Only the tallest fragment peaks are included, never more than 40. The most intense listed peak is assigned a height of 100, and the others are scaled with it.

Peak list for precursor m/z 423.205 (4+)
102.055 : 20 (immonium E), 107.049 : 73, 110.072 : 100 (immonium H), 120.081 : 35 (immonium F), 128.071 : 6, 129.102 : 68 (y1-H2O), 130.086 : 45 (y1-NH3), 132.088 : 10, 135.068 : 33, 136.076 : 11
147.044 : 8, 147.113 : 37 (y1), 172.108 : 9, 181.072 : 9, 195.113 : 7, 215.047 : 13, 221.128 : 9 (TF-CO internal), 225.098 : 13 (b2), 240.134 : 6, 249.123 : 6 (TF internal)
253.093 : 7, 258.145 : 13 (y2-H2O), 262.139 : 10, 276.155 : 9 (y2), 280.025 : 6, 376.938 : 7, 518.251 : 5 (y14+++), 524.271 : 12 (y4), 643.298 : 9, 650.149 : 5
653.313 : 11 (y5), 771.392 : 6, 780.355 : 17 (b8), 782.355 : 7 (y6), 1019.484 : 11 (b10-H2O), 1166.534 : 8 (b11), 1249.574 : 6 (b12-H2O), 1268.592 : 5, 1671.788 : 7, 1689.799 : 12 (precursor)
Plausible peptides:
1. HSGRPGGMKEETFEK (99%)
Mods: none; Monoisotopic mass: 1688.7941 Da; Explained intensity: 64%; Cleavages seen: 8 of 14; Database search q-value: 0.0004; From protein: Large ribosomal subunit protein uL13 (rplM, P73294); Order not shown by the fragments: G3-M8, T12-F13

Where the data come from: This one is from Synechocystis sp. PCC 6803. The sample: strain: PCC 6803 wild type; material: cells; genotype: wild type carrying rhamnose-inducible FLAG-tagged protein plasmid; medium: CD medium, high-density cultivation; time: 24 h after rhamnose induction; extract: anti-FLAG co-immunoprecipitation eluate. Proteolysis was carried out with trypsin. Data acquired on Q Exactive HF. Peaks come from MaxQuant's processed lists, in which most multiply charged fragments are given as 1+.